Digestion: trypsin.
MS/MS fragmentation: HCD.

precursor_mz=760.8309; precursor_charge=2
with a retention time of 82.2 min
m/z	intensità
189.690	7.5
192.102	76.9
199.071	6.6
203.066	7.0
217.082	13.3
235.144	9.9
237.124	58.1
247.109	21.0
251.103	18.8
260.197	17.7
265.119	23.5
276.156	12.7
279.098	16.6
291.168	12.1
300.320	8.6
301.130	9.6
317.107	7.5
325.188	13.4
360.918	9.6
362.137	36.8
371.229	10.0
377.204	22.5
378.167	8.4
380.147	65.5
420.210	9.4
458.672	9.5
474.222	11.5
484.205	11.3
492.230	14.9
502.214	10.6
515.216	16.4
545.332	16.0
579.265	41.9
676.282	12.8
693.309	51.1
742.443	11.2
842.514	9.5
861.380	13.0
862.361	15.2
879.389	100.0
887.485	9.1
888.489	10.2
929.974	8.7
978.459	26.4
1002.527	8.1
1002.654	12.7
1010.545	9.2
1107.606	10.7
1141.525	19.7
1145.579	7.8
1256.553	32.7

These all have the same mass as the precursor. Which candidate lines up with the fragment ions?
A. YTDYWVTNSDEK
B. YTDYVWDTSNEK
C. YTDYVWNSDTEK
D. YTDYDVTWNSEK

C, namely YTDYVWNSDTEK. b and y ions matched in the spectrum: 7 for A, 8 for B, 11 for C and 6 for D.

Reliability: almost certain, 99%
Labelled peaks: 199.071 internal-TD-H2O, 203.066 internal-SD, 217.082 internal-TD, 237.124 a2, 247.109 b2-H2O, 251.103 internal-DY-CO, 265.119 b2, 276.156 y2, 279.098 internal-DY, 301.130 internal-WN, 362.137 b3-H2O, 377.204 y3, 378.167 internal-DYV, 380.147 b3, 474.222 y4-H2O, 492.230 y4, 579.265 y5, 676.282 y6-NH3, 693.309 y6, 861.380 y7-H2O, 862.361 y7-NH3, 879.389 y7, 978.459 y8, 1141.525 y9, 1256.553 y10